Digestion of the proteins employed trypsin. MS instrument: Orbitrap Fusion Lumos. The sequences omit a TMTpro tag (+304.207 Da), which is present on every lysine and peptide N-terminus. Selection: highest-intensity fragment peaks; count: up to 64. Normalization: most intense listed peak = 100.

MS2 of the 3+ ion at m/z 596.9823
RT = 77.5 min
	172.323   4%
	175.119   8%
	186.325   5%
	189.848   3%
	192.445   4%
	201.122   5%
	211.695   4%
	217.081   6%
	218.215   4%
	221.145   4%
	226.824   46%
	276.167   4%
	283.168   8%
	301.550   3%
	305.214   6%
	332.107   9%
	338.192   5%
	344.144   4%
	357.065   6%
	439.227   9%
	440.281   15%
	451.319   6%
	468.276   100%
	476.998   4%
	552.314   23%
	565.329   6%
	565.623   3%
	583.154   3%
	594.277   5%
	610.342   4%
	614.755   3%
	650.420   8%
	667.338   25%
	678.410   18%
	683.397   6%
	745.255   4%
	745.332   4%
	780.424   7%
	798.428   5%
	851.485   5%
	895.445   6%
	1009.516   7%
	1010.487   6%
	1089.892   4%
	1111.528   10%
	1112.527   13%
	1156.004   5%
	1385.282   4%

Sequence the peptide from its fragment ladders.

The 3+ precursor at m/z 596.9823 corresponds to a neutral mass of 1787.925 Da.

y ladder (C-terminus first), start = water + proton (19.018):
y1 175.119: +156.101 = R
y2 276.167: +101.048 = T
y3 439.227: +163.060 = Y
y4 552.314: +113.087 = L/I
y5 667.338: +115.024 = D
y6 780.424: +113.086 = L/I
y7 895.445: +115.021 = D
y8 1010.487: +115.042 = D
y9 1111.528: +101.041 = T
Gap between the last y ion and the whole peptide (MH+): 677.40 = a gap of unknown composition

In the b series, reading runs from the N-terminus and begins at a proton (1.007):
b1 468.276: +467.269 = Y with the terminal +304.21
b2 565.329: +97.053 = P
b3 678.410: +113.081 = L/I
b ion 1009.516: +331.106 = a gap of unknown composition

With a calculated mass of 1787.927 Da, YPITDDLDIYTR is the matched peptide. These steps cannot tell L from I.

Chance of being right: 0.99
Annotation: 175.119: y1 | 217.081: int(TD) | 276.167: y2 | 305.214: intact tag | 332.107: int(TDD) | 344.144: int(DDL) | 439.227: y3 | 440.281: a1 | 468.276: b1 | 552.314: y4 | 565.329: b2 | 650.420: a3 | 667.338: y5 | 678.410: b3 | 780.424: y6 | 895.445: y7 | 1009.516: b6 | 1010.487: y8 | 1111.528: y9 | 1112.527: y9 isotope